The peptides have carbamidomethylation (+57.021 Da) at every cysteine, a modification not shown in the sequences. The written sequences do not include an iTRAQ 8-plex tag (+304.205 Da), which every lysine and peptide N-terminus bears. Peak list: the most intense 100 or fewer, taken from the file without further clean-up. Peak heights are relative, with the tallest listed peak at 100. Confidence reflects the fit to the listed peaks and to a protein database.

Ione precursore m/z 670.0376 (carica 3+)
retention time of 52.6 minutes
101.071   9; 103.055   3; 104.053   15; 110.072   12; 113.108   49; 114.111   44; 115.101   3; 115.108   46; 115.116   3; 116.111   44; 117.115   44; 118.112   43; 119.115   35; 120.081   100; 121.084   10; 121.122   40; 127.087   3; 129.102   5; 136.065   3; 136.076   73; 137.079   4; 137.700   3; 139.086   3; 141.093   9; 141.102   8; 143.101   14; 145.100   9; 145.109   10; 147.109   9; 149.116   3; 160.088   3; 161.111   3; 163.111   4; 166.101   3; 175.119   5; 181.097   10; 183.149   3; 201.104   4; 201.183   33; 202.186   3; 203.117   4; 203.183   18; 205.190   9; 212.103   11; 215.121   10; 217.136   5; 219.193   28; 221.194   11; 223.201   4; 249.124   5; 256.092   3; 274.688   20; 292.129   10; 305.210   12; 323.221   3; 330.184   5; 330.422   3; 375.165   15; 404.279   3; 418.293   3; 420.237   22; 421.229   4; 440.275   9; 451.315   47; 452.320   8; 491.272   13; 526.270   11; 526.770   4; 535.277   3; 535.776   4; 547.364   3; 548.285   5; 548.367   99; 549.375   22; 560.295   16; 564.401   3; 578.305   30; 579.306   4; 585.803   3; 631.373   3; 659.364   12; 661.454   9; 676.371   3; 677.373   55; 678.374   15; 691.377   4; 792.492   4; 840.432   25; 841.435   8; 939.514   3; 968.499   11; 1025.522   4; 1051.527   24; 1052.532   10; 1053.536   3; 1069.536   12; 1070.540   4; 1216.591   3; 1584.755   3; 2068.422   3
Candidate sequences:
- DASVYQTFMLPK (confident)
Mods: only the fixed ones; Molecular formula: C78[13C]14H146N20[15N]2O25S; Bond coverage: 11 of 11; Residues whose order the peaks leave open: none
Fragment annotation:
  101.071 imm(Q)
  104.053 imm(M)
  113.108 reporter
  114.111 reporter
  115.108 reporter
  115.116 reporter
  116.111 reporter
  117.115 reporter
  118.112 reporter
  119.115 reporter
  121.122 reporter
  136.076 imm(Y)
  137.079 imm(Y) isotope
  249.124 int(TF)
  274.688 y2++
  292.129 int(YQ)
  305.210 whole tag
  420.237 b1
  451.315 y1
  452.320 y1 isotope
  491.272 b2
  548.367 y2
  549.375 y2 isotope
  560.295 b3-H2O
  578.305 b3
  579.306 b3 isotope
  659.364 b4-H2O
  661.454 y3
  677.373 b4
  678.374 b4 isotope
  792.492 y4
  840.432 b5
  841.435 b5 isotope
  968.499 b6
  1051.527 b7-H2O
  1052.532 b7-H2O isotope
  1053.536 b7-H2O 2nd isotope
  1069.536 b7
  1070.540 b7 isotope
  1216.591 b8

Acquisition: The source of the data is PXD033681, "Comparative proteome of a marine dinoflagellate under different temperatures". The analysed material came from Prorocentrum donghaiense. Protease: trypsin. Run on Q Exactive, fragmented with HCD.